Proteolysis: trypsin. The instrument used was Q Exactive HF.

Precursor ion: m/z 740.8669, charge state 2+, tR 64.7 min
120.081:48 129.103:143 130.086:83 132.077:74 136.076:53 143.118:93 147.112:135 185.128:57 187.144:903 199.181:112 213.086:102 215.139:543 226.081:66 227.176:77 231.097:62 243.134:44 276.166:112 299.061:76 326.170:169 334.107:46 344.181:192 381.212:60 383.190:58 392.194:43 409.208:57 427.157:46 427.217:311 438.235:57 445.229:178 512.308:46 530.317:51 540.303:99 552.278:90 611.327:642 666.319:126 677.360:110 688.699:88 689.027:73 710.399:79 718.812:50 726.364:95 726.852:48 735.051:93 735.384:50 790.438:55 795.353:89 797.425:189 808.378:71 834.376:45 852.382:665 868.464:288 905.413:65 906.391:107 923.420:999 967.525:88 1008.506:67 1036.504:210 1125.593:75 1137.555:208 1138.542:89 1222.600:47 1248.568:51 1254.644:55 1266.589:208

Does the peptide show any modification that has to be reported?
No modification to report.

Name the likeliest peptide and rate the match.
TLETIAGENNGSFK
Est. probability: 0.99

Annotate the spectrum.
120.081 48 imm(F)
129.103 143 y1-H2O
130.086 83 y1-NH3
132.077 74 n/a
136.076 53 n/a
143.118 93 n/a
147.112 135 y1
185.128 57 int IA
187.144 903 a2
199.181 112 n/a
213.086 102 int ET-H2O
215.139 543 b2
226.081 66 n/a
227.176 77 n/a
231.097 62 int ET
243.134 44 int LE
276.166 112 n/a
299.061 76 n/a
326.170 169 b3-H2O
334.107 46 n/a
344.181 192 b3
381.212 60 y3
383.190 58 n/a
392.194 43 n/a
409.208 57 n/a
427.157 46 n/a
427.217 311 b4-H2O
438.235 57 y4
445.229 178 b4
512.308 46 n/a
530.317 51 n/a
540.303 99 b5-H2O
552.278 90 y5
611.327 642 n/a
666.319 126 y6
677.360 110 n/a
688.699 88 n/a
689.027 73 n/a
710.399 79 n/a
718.812 50 n/a
726.364 95 n/a
726.852 48 n/a
735.051 93 n/a
735.384 50 n/a
790.438 55 n/a
795.353 89 n/a
797.425 189 n/a
808.378 71 n/a
834.376 45 y8-H2O
852.382 665 y8
868.464 288 n/a
905.413 65 y9-H2O
906.391 107 y9-NH3
923.420 999 y9
967.525 88 n/a
1008.506 67 n/a
1036.504 210 y10
1125.593 75 n/a
1137.555 208 y11
1138.542 89 n/a
1222.600 47 n/a
1248.568 51 n/a
1254.644 55 n/a
1266.589 208 y12